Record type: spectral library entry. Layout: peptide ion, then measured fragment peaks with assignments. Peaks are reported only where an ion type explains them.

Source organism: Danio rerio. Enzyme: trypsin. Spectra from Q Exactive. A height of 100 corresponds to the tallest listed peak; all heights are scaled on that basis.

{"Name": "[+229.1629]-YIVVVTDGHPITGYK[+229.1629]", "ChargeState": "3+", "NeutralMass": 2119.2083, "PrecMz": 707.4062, "msms": [[110.072, 100, "imm(H)"], [230.171, 39, "intact tag"], [376.275, 10, "y(1)"], [506.320, 36, "b(2)"], [605.386, 56, "b(3)"], [697.409, 38, "y(4)"], [704.456, 12, "b(4)"], [803.523, 13, "b(5)"], [907.546, 38, "y(6)"]]}
Confidence: confident

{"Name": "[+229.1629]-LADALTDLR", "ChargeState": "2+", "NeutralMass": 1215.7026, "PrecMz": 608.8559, "msms": [[112.087, 3, "imm(R-NH3)"], [158.092, 9, "y(1)-NH3"], [175.119, 32, "y(1)"], [230.170, 66, "intact tag"], [271.177, 11, "y(2)-NH3"], [288.203, 100, "y(2)"], [315.260, 13, "a(1)"], [343.255, 18, "b(1)"], [414.293, 6, "b(2)"], [529.319, 33, "b(3)"], [600.355, 21, "b(4)"], [688.399, 17, "y(6)"], [713.443, 10, "b(5)"], [814.488, 2, "b(6)"], [874.470, 8, "y(8)"], [929.513, 16, "b(7)"]]}
Confidence: confident

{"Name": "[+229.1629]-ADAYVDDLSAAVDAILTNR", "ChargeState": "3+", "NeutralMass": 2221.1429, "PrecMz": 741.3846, "msms": [[136.076, 13, "imm(Y)"], [175.119, 13, "y(1)"], [330.130, 11, "internal-VDD"], [416.236, 20, "b(2)"], [487.273, 44, "b(3)"], [650.334, 100, "b(4)"], [687.412, 34, "y(6)"], [749.403, 17, "b(5)"], [802.442, 19, "y(7)"], [864.435, 18, "b(6)"], [979.455, 78, "b(7)"], [1043.575, 13, "y(10)"]]}
Confidence: confident

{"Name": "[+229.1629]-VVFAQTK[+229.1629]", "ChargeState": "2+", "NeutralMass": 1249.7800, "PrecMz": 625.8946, "msms": [[120.081, 3, "imm(F)"], [230.170, 100, "intact tag"], [301.244, 27, "a(1)"], [329.239, 34, "b(1)"], [376.276, 20, "y(1)"], [400.313, 4, "a(2)"], [428.307, 23, "b(2)"], [477.324, 13, "y(2)"], [547.380, 3, "a(3)"], [575.376, 15, "b(3)"], [588.357, 3, "y(3)-NH3"], [605.383, 10, "y(3)"], [646.416, 8, "b(4)"], [676.419, 13, "y(4)"], [774.474, 6, "b(5)"], [805.474, 3, "y(5)-H2O"], [823.487, 12, "y(5)"], [922.556, 8, "y(6)"]]}
Confidence: confident